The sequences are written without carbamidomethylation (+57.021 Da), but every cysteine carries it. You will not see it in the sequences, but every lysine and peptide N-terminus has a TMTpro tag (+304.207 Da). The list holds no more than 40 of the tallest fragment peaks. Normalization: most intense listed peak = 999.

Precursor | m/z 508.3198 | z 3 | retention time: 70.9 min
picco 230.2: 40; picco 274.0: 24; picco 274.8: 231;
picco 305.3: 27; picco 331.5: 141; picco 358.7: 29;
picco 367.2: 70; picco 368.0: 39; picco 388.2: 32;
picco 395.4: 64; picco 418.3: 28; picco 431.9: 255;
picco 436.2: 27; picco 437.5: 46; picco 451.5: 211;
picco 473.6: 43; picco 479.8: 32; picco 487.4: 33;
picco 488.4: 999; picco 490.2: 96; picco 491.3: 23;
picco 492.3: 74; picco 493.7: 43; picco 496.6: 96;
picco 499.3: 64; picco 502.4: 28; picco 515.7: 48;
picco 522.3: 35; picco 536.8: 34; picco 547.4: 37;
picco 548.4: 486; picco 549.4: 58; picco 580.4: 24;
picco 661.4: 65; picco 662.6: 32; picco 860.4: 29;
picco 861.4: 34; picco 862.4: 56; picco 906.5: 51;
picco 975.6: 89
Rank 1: TQSLQLPK (95%)
Formula: C56[13C]14H121N13[15N]4O19
Calculated monoisotopic mass: 1521.9376 Da
Explained intensity: 70%
Protein match: Threonine synthase-like 2 (Thnsl2, Q80W22)
Annotation: {"y(2)": 548.4, "y(2)²⁺": 274.8, "y(3)": 661.4, "y(3)²⁺": 331.5, "y(4)²⁺": 395.4, "b(5)": 862.4, "b(5)²⁺": 431.9, "b(6)": 975.6, "b(6)²⁺": 488.4, "b(4)-H2O²⁺": 358.7, "y(5)²⁺ or y(1)": 451.5, "y(2) iso1": 549.4, "y(3) iso1": 662.6}

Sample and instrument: The sample was sourced from Mus musculus. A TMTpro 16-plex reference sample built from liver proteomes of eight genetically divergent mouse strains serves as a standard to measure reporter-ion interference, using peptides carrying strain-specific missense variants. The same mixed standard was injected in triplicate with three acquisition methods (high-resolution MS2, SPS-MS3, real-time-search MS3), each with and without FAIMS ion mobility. Recorded for this sample: material: liver; mixed channels: liver from 8 mouse strains (129S1/SvImJ, A/J, C57BL/6J, CAST/EiJ, NOD/ShiLtJ, NZO/HlLtJ, PWK/PhJ, WSB/EiJ). The protein sample was treated with trypsin for digestion. Run on Orbitrap Eclipse, fragmented with CID. MS2 resolution: low (0.5 m/z tolerance).